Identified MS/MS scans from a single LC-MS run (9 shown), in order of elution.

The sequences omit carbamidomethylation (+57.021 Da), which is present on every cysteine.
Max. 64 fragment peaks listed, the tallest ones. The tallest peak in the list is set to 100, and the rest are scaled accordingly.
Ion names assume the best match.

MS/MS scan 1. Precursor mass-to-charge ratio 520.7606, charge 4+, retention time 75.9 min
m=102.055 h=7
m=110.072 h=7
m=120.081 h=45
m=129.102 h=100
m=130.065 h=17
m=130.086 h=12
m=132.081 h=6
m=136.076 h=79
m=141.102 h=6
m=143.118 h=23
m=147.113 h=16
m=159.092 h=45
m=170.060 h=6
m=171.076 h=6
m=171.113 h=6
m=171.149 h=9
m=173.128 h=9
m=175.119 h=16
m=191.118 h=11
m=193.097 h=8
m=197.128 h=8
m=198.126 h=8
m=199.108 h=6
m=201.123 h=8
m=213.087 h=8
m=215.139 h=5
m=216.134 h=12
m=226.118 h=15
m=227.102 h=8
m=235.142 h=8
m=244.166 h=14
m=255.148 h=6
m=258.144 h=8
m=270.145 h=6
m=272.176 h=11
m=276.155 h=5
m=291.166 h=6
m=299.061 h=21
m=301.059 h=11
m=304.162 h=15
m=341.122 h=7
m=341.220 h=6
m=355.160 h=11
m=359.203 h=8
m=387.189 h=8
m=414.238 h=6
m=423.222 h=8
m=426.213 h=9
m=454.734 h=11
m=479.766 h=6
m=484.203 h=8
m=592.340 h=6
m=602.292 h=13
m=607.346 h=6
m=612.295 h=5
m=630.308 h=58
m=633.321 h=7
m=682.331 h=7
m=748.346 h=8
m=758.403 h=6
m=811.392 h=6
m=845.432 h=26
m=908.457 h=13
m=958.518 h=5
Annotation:
  102.055 imm. E
  129.102 y1-H2O
  130.086 y1-NH3
  136.076 imm. Y
  141.102 b3-H2O++
  143.118 a2
  147.113 y1
  159.092 imm. W
  171.113 b2
  173.128 internal IS-CO
  199.108 b4-NH3++
  201.123 internal IS
  216.134 internal SK
  226.118 internal PQ
  258.144 y2-H2O
  276.155 y2
  355.160 internal PQE
  387.189 y3-H2O
  414.238 b4
  423.222 y7++
  479.766 y8++
  484.203 internal PQEE
  602.292 b6
  612.295 y5-H2O
  630.308 y5
  758.403 y6
  845.432 y7
  958.518 y8
Best hit: GLKDMGYGNWISKPQEEK
Estimated confidence: very strong, 99%
Backbone bonds with an ion: 9 of 17 | Protein match: Double-stranded RNA-specific adenosine deaminase (ADAR, P55265) | Stretches of unproven order: G1-L2, K3-D4, M5-G6, Y7-W10, P14-E16

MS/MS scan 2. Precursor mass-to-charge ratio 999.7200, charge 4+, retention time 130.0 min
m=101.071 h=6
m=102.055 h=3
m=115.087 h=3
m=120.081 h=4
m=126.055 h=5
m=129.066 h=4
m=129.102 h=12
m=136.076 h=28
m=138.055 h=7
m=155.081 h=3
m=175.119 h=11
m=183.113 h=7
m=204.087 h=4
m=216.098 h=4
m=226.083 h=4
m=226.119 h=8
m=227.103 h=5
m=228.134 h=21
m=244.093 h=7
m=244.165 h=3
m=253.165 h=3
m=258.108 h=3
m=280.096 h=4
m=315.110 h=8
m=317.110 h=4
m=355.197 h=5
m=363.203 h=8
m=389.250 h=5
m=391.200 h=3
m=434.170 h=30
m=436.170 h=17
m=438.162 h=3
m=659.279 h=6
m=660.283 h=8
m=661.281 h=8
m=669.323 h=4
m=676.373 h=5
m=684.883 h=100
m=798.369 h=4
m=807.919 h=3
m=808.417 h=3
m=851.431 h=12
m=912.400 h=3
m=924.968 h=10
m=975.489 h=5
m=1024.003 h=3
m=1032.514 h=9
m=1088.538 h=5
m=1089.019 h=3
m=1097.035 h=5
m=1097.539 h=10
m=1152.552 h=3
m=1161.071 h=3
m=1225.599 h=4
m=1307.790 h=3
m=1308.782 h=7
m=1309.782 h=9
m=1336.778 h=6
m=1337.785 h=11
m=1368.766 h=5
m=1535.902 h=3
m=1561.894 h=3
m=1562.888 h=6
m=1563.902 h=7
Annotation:
  101.071 a2
  102.055 imm. E
  120.081 imm. F
  129.066 b2
  136.076 imm. Y
  175.119 y1
  216.098 internal NT
  226.119 internal PQ
  227.103 internal PE
  228.134 b3
  244.093 internal DQ
  258.108 internal QE
  355.197 internal PEK
  363.203 a4
  389.250 y3
  391.200 b4
  669.323 internal PEKDQA
  676.373 y11-NH3++
  684.883 y11++
  807.919 y13++
  808.417 y13++ 13C
  851.431 y14++
  924.968 y15++
  975.489 y16++
  1024.003 y17-NH3++
  1032.514 y17++
  1097.035 y18++
  1097.539 y18++ 13C
  1152.552 y19-NH3++
  1161.071 y19++
  1368.766 y11
Best hit: AGVYPEKDQAENEDGAQENTFSMDPQLERQVETIR isolated at M+1
Estimated confidence: strong, 85%
Backbone bonds with an ion: 13 of 34 | Protein match: Dynamin-2 (DNM2, P50570) | Stretches of unproven order: A1-G2, P5-A16, M23-D24, P25-E32, T33-I34

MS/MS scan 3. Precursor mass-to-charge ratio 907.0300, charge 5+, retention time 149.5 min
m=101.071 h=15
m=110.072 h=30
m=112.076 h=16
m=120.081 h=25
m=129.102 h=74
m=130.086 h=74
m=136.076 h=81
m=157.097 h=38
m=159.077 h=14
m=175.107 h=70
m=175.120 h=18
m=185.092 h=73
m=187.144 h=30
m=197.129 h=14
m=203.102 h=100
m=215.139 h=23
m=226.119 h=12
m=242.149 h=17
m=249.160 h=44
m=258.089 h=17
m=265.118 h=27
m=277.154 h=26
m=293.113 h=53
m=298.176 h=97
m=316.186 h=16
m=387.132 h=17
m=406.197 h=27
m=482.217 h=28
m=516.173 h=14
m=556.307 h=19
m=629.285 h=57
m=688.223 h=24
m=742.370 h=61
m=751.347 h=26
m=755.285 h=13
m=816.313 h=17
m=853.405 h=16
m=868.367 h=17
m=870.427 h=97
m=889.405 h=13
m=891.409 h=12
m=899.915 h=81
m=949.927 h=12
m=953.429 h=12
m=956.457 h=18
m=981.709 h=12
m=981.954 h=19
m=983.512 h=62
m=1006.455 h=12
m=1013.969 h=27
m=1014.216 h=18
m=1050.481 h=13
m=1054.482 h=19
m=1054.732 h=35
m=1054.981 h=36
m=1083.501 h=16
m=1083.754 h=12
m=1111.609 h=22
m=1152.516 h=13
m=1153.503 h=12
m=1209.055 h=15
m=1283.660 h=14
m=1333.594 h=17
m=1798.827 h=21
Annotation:
  101.071 imm. Q
  110.072 imm. H
  120.081 imm. F
  129.102 internal VG-CO
  136.076 imm. Y
  157.097 internal VG
  159.077 internal GT
  175.107 a2
  175.120 y1
  185.092 b2-H2O
  187.144 internal TI-CO
  197.129 internal TI-H2O
  203.102 b2
  215.139 internal TI
  242.149 internal IQ
  249.160 internal IY-CO
  258.089 internal PC
  265.118 internal YE-CO
  277.154 internal IY
  293.113 internal YE
  298.176 b3-H2O
  316.186 b3
  387.132 internal PCE
  406.197 internal IYE
  482.217 y3
  516.173 internal PCEE
  556.307 y8++
  629.285 y4
  688.223 internal PCEEGD
  742.370 y5
  853.405 y6-NH3
  870.427 y6
  889.405 y22+++
  891.409 y14-NH3++
  899.915 y14++
  956.457 y15++
  983.512 y7
  1111.609 y8
  1153.503 y18-NH3++
  1283.660 y10
  1333.594 y22++
  1798.827 y14
Best hit: TTIYEIQDDRGKMDVVGTGQCHNIPCEEGDKLQLFCFR isolated at M+1
Estimated confidence: strong, 85%
Backbone bonds with an ion: 13 of 37 | Protein match: Gamma-interferon-inducible protein 16 (IFI16, Q16666) | Stretches of unproven order: Y4-V16, G17-N23, P25-E28, G29-D30, C36-F37

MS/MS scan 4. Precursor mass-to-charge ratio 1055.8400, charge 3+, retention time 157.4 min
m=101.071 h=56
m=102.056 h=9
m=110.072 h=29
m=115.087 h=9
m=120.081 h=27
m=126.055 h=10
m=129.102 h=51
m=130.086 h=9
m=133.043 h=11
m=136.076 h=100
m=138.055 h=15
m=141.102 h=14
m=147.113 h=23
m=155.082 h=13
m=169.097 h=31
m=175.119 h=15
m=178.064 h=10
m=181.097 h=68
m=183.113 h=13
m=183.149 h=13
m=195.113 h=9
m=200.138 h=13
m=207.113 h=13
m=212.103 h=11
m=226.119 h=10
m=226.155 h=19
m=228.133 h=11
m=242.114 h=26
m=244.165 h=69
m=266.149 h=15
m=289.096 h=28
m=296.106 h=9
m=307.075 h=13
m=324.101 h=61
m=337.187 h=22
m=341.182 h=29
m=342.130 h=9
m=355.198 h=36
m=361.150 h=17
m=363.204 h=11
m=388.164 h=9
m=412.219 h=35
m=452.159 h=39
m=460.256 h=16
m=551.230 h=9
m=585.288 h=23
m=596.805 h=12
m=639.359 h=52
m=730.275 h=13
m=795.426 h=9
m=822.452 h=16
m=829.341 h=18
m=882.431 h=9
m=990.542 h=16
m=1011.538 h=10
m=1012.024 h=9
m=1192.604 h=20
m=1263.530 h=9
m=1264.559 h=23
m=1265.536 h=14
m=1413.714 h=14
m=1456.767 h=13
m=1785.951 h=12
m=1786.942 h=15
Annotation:
  101.071 imm. Q
  102.056 imm. E
  110.072 imm. H
  120.081 imm. F
  129.102 y1-H2O
  130.086 y1-NH3
  133.043 imm. C(cam)
  136.076 imm. Y
  147.113 y1
  226.155 y2-H2O
  244.165 y2
  296.106 a2
  324.101 b2
  342.130 internal PDE
  355.198 y3-H2O
  388.164 internal CQV
  452.159 b3
  551.230 b4
  585.288 y5
  795.426 y7
  1011.538 y18++
  1456.767 y13
  1785.951 y16
  1786.942 y16 13C
Best hit: YCQVSFQDDHVSLESAFTVRPLPDEPK isolated at M+1
Estimated confidence: strong, 90%
Backbone bonds with an ion: 10 of 26 | Protein match: Structural maintenance of chromosomes flexible hinge domain-containing protein 1 (SMCHD1, A6NHR9) | Stretches of unproven order: Y1-C2, S5-D9, H10-V11, S12-E14, S15-R20, P21-L22, P23-E25

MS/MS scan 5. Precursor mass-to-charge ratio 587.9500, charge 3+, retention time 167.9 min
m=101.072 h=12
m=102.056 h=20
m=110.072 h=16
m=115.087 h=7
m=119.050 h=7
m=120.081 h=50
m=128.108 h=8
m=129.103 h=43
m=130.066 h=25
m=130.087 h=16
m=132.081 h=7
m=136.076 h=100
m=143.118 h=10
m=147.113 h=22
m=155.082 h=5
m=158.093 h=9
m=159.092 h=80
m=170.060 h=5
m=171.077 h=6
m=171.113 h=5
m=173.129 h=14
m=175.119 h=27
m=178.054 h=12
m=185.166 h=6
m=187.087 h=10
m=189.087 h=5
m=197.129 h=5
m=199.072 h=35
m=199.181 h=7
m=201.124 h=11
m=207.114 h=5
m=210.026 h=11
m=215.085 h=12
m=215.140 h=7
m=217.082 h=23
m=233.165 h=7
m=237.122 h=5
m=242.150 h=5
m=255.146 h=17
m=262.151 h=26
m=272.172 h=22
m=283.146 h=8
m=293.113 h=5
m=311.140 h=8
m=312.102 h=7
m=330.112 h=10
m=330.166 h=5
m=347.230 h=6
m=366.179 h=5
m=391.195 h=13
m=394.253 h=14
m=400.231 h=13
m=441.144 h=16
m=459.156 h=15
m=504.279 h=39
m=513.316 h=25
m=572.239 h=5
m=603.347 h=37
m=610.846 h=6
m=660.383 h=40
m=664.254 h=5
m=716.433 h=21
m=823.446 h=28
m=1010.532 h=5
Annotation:
  101.072 a1
  102.056 imm. E
  120.081 imm. F
  136.076 imm. Y
  158.093 y1-NH3
  159.092 imm. W
  175.119 y1
  199.072 b2-NH3
  242.150 internal LQ
  255.146 y2-NH3
  272.172 y2
  283.146 internal YF-CO
  293.113 internal YE
  311.140 internal YF
  400.231 y3
  513.316 y4
  660.383 y5
  664.254 b6-H2O
  823.446 y6
Best hit: QSSSYEAWYFLQPR
Estimated confidence: strong, 90%
Backbone bonds with an ion: 6 of 13 | Protein match: Ras GTPase-activating protein 3 (RASA3, Q14644) | Stretches of unproven order: Q1-W8

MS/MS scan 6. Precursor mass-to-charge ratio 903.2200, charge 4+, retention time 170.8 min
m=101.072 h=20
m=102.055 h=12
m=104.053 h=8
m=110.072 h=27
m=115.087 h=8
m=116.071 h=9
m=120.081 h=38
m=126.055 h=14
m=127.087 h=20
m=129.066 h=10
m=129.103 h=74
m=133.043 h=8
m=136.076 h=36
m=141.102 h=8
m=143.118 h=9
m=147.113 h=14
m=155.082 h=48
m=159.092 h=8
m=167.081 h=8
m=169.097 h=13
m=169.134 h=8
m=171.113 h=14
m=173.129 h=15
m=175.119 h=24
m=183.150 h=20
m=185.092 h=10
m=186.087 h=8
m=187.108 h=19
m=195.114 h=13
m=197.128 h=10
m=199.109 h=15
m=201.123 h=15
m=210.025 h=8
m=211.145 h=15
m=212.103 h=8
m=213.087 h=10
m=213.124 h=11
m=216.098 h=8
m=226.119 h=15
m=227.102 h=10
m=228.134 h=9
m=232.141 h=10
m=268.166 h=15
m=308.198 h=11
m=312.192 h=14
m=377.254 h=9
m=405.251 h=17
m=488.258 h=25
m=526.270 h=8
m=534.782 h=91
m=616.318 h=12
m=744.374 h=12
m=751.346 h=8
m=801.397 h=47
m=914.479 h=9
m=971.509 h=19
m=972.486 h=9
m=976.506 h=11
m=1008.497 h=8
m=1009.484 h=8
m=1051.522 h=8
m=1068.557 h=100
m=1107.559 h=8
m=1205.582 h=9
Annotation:
  101.072 imm. Q
  102.055 imm. E
  120.081 imm. F
  171.113 a2
  175.119 y1
  199.109 b2
  228.134 internal GLG
  232.141 y2
  268.166 internal IPG
  308.198 internal PPL
  312.192 b3
  405.251 internal PPPL
  488.258 y5
  526.270 y11-NH3++
  534.782 y11++
  616.318 y6
  744.374 y7
  801.397 y8
  914.479 y9
  971.509 y10
  1051.522 y11-NH3
  1068.557 y11
Best hit: TPLLGDGPRAPFNQEGQSTGPPPLIPGLGQQGAQGR isolated at M+1
Estimated confidence: strong, 85%
Backbone bonds with an ion: 11 of 35 | Protein match: pre-mRNA 3' end processing protein WDR33 (WDR33, Q9C0J8) | Stretches of unproven order: T1-P2, L4-I25, G32-Q34

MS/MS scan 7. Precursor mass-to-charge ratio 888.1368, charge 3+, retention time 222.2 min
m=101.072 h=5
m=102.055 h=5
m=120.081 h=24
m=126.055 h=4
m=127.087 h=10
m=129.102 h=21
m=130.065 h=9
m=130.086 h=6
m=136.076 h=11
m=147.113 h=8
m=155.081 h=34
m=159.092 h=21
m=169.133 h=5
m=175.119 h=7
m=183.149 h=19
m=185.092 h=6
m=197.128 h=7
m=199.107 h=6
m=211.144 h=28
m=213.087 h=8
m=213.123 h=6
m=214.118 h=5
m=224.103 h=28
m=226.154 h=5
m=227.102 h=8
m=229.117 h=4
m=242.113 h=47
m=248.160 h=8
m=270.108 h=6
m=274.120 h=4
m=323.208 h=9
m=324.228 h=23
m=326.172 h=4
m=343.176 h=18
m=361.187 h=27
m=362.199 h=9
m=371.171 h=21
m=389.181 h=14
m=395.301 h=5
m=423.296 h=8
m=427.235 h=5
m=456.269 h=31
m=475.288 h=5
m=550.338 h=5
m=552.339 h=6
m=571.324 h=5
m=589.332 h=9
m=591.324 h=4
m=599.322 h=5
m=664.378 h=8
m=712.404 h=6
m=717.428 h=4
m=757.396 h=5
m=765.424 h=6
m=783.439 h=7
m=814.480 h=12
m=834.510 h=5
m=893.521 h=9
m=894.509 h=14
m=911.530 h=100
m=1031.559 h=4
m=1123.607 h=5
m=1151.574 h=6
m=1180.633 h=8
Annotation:
  102.055 imm. E
  120.081 imm. F
  129.102 y1-H2O
  130.086 y1-NH3
  147.113 y1
  159.092 imm. W
  213.123 b2
  224.103 internal PGS-H2O
  242.113 internal PGS
  248.160 y2
  270.108 internal GPD
  323.208 internal PPK
  324.228 internal PLL
  362.199 y3
  389.181 internal PGSF
  423.296 internal PLLV
  456.269 y8++
  475.288 y4
  550.338 internal PPKNL
  552.339 internal PLLVE
  571.324 y5-H2O
  589.332 y5
  599.322 internal PGSFPL
  664.378 internal PPKNLN
  717.428 y6
  814.480 y7
  893.521 y8-H2O
  894.509 y8-NH3
  911.530 y8
  1031.559 y19++
  1123.607 y10
  1180.633 y11
Best hit: (+42.01)-AVPGSFPLLVEGSWGPDPPKNLNTK
Estimated confidence: very strong, 99%
Backbone bonds with an ion: 12 of 24 | Protein match: Protein mono-ADP-ribosyltransferase PARP14 (PARP14, Q460N5) | Stretches of unproven order: A1-V2, P3-F6, P7-W14, P16-D17

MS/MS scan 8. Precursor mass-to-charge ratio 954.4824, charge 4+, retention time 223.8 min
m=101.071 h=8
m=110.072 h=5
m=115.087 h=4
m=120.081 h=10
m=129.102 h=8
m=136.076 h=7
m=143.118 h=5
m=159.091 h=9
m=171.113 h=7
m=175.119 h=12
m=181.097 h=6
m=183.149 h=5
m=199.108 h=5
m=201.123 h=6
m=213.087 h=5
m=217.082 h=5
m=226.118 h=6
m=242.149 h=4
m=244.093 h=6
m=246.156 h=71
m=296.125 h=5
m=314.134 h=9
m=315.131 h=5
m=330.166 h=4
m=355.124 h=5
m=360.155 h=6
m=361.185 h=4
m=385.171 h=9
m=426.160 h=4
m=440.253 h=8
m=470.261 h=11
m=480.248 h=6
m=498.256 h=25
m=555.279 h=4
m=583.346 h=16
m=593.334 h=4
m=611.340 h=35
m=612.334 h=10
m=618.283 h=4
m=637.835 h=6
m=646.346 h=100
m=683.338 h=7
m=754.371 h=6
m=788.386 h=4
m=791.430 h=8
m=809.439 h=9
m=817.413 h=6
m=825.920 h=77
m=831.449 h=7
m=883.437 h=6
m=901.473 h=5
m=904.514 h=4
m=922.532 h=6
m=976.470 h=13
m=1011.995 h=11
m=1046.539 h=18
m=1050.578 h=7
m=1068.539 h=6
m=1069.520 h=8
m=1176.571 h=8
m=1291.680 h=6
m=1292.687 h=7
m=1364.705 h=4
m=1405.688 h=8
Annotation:
  101.071 imm. Q
  110.072 imm. H
  120.081 imm. F
  143.118 internal AV-CO
  159.091 imm. W
  171.113 internal AV
  175.119 y1
  181.097 y3++
  183.149 a2
  199.108 internal PT
  201.123 internal VT
  213.087 internal PD
  217.082 internal DT
  242.149 internal LQ
  244.093 internal QN(+0.98)
  246.156 y2
  296.125 internal PDT-H2O
  314.134 internal PDT
  315.131 internal N(+0.98)GAA
  330.166 internal TDL
  360.155 internal DPF
  361.185 y3
  385.171 internal PDTA
  440.253 internal PTLQ
  470.261 a5
  480.248 b5-H2O
  498.256 b5
  555.279 internal PTLQN(+0.98)
  583.346 a6
  593.334 b6-H2O
  611.340 b6
  618.283 y6
  637.835 y12-NH3++
  646.346 y12++
  788.386 y8
  791.430 b8-H2O
  809.439 b8
  817.413 y15-NH3++
  825.920 y15++
  883.437 y16++
  901.473 y9
  904.514 b9-H2O
  922.532 b9
  976.470 y17++
  1011.995 y18++
  1050.578 b10
  1068.539 y19++
  1176.571 y21++
  1291.680 y12
  1292.687 y12 13C
  1364.705 b14
Best hit: LPDTALPTLQN(+0.98)GAAVTDLAWDPFDPHRLAVAGEDAR
Estimated confidence: strong, 90%
Backbone bonds with an ion: 19 of 35 | Protein match: Coronin-7 (CORO7, P57737) | Stretches of unproven order: L1-A5, P7-T8, N11-A14, T16-D17, P22-D24, P25-R27, A29-V30, A31-E33

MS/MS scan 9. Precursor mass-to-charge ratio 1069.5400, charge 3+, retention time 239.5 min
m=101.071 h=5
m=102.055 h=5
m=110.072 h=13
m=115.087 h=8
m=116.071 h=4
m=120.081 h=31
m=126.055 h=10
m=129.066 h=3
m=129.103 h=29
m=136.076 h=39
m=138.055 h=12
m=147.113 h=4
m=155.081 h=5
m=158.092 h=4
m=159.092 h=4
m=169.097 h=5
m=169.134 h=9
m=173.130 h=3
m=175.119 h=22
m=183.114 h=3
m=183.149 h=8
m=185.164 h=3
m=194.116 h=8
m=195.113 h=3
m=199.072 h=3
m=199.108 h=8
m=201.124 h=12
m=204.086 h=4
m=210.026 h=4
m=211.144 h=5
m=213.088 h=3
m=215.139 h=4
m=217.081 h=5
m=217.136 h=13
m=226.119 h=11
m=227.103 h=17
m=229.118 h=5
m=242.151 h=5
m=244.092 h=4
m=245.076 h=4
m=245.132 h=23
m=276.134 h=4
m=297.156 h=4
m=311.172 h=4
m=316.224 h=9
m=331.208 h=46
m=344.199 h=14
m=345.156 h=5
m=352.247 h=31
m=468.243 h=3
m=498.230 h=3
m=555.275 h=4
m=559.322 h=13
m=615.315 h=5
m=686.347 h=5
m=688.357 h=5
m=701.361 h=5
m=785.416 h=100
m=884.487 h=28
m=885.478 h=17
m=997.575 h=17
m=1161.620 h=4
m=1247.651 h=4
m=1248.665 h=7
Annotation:
  101.071 imm. Q
  102.055 imm. E
  120.081 imm. F
  136.076 imm. Y
  158.092 y1-NH3
  169.097 internal AP
  173.130 internal SI-CO
  175.119 y1
  183.114 internal SI-H2O
  199.072 internal ES-H2O
  199.108 internal PE-CO
  201.124 internal SI
  217.081 internal ES
  217.136 a2
  227.103 internal PE
  229.118 internal LD
  242.151 internal IQ
  244.092 internal GDA
  245.076 internal DE
  245.132 b2
  276.134 internal QF
  331.208 y3
  344.199 b3
  555.275 internal PESIQ
  559.322 y5
  615.315 b6
  686.347 b7
  688.357 y6
  785.416 y7
  884.487 y8
  997.575 y9
  1247.651 y11
Best hit: LMVVGDAPESIQFVLDEDSYLVPELDGVR isolated at M+1
Estimated confidence: strong, 90%
Backbone bonds with an ion: 12 of 28 | Protein match: Vacuolar protein sorting-associated protein 16 homolog (VPS16, Q9H269) | Stretches of unproven order: L1-M2, V4-D6, P8-D18, S19-Y20, L25-D26, G27-V28

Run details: The biological source of the sample is Homo sapiens. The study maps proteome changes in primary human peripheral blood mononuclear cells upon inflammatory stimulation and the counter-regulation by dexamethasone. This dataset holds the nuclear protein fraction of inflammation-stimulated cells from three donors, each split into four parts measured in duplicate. Sample conditions: material: peripheral blood mononuclear cells; treatment: inflammatory stimulation; extract: nuclear proteins; method: Q Exactive LC-MS/MS. Digestion enzyme: trypsin. Peptides were fragmented with HCD.